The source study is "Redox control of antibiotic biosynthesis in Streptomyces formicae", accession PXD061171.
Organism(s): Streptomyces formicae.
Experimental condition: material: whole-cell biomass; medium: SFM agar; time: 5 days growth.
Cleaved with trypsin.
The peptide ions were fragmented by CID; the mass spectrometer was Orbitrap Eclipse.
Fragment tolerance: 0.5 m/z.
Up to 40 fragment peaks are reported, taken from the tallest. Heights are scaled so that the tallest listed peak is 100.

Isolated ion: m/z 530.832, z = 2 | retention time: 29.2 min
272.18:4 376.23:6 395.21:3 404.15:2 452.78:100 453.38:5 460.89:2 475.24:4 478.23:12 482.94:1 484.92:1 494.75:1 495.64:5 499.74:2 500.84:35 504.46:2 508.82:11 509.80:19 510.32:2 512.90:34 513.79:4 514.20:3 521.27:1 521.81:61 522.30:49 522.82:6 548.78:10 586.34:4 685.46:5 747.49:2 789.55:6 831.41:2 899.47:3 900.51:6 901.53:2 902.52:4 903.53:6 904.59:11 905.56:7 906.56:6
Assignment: (+304.21)-AVTGRPR, probability 0.95
Formula: C39[13C]7H82N14[15N]2O12 | Matched intensity: 20% | Backbone bonds with an ion: 3 of 6 | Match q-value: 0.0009 | Neutral mass: 1059.649 Da | Residues whose order the peaks leave open: T3-R5, P6-R7
Matched peaks:
272.18 4 y2
376.23 6 b1
395.21 3 none
404.15 2 none
452.78 100 none
453.38 5 none
460.89 2 none
475.24 4 b2
478.23 12 none
482.94 1 none
484.92 1 none
494.75 1 none
495.64 5 none
499.74 2 none
500.84 35 none
504.46 2 none
508.82 11 none
509.80 19 none
510.32 2 none
512.90 34 none
513.79 4 none
514.20 3 none
521.27 1 none
521.81 61 prec-H2O 2+
522.30 49 none
522.82 6 none
548.78 10 none
586.34 4 y5
685.46 5 y6
747.49 2 none
789.55 6 b5
831.41 2 none
899.47 3 none
900.51 6 none
901.53 2 none
902.52 4 none
903.53 6 none
904.59 11 none
905.56 7 none
906.56 6 none